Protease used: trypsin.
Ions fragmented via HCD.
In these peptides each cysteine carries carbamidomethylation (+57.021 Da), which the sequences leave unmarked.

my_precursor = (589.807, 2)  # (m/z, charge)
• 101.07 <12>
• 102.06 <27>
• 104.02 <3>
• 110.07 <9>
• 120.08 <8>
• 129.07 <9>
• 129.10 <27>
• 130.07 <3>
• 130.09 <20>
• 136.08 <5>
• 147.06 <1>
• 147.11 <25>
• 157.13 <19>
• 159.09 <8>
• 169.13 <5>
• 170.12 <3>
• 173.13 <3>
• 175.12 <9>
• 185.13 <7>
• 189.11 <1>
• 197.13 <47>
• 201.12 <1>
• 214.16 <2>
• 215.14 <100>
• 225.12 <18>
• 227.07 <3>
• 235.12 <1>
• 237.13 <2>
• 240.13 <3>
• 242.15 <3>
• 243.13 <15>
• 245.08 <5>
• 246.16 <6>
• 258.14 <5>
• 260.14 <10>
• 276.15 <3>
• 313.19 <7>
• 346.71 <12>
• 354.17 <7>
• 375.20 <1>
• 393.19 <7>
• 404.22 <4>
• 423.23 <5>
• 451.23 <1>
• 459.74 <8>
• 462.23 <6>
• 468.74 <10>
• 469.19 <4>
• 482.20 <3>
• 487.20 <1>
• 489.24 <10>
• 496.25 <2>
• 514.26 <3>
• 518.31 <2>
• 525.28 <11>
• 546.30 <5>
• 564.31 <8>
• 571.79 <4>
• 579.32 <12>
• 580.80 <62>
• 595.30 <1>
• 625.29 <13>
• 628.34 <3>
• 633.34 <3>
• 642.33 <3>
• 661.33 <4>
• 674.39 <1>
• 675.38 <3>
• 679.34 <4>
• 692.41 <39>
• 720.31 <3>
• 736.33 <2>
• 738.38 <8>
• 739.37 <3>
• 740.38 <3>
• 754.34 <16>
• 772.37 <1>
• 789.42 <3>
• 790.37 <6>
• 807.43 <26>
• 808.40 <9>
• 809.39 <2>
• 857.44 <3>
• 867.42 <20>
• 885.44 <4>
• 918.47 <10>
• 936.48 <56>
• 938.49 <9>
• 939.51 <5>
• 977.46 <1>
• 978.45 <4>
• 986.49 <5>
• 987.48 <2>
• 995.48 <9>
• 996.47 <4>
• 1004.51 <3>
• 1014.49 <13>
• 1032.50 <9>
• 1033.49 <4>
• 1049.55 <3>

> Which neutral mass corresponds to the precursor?
1177.599 Da, from (m/z − 1.00728) × 2.

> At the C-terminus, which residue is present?
Lysine [K].

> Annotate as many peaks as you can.
147.11,y1 +K
276.15,y2 +E
423.23,y3 +F
579.32,y4 +R
692.41,y5 +L
346.71,y5(2+)
807.43,y6 +D
404.22,y6(2+)
936.48,y7 +E
468.74,y7(2+)
1049.55,y8 +I
525.28,y8(2+)
243.13,b2 +EI
487.20,b4 +ED
1032.50,b8
129.10,y1-18
130.09,y1-17
258.14,y2-18
674.39,y5-18
675.38,y5-17
789.42,y6-18
918.47,y7-18
459.74,y7-18(2+)
225.12,b2-18
354.17,b3-18
469.19,b4-18
738.38,b6-18
885.44,b7-18
1014.49,b8-18
102.06,a1
215.14,a2
1004.51,a8
580.80,p-18(2+)
227.07,int. ED-18
245.08,int. ED
514.26,int. EDLR
546.30,int. LRFE
120.08,Imm-F

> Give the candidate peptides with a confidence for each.
EIEDLRFEK (confidence 99%)